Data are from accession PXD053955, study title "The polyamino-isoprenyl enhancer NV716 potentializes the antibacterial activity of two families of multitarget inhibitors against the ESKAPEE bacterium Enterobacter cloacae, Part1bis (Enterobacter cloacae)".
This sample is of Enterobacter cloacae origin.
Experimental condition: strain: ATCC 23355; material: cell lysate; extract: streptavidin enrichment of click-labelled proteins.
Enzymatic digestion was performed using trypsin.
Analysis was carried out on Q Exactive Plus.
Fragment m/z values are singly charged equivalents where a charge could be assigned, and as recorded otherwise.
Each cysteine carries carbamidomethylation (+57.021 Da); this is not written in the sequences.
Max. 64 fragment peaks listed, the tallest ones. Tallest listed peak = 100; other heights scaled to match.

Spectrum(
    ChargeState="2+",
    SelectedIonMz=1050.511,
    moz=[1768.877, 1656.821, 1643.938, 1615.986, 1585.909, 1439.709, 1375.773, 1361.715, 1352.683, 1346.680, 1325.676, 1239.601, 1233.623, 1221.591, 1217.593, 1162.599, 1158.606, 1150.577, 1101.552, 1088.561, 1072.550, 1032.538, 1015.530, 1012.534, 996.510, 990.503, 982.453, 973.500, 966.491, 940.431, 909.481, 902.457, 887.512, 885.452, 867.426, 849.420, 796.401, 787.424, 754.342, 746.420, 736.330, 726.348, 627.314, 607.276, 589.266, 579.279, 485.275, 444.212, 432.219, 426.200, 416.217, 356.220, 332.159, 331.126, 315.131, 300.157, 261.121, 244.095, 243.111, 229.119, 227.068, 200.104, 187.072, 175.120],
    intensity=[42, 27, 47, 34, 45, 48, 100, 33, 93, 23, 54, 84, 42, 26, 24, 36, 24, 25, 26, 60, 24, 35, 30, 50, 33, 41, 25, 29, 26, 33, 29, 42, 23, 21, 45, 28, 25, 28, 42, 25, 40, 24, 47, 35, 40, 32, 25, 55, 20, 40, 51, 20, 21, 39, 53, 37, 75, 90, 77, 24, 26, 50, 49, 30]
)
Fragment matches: 187.072: internal-GE, 200.104: internal-AQ, 229.119: internal-ID, 243.111: y2-H2O, 244.095: y2-NH3, 261.121: y2, 300.157: internal-EGL, 315.131: y3-NH3, 331.126: b4, 332.159: y3, 416.217: a5, 426.200: b5-H2O, 444.212: b5, 579.279: a6, 589.266: b6-H2O, 607.276: b6, 726.348: a7, 736.330: b7-H2O, 754.342: b7, 849.420: b8-H2O, 867.426: b8, 885.452: y15++, 982.453: b9, 1101.552: y10-NH3, 1221.591: b11-H2O, 1233.623: y11, 1239.601: b11, 1346.680: y12, 1352.683: b12, 1439.709: b13, 1656.821: y14, 1768.877: b16
Proposed sequence: SGEGLYFIDKELSTLDAQN (secure, 99%)
Modifications: none; Formula: C92H142N22O34; Monoisotopic mass: 2099.0059 Da; Matched intensity: 56%; Protein match: Ferritin (ftnA, A0A7H8UFH9); Stretches of unproven order: S1-G4, K10-E11, T14-D16, Q18-N19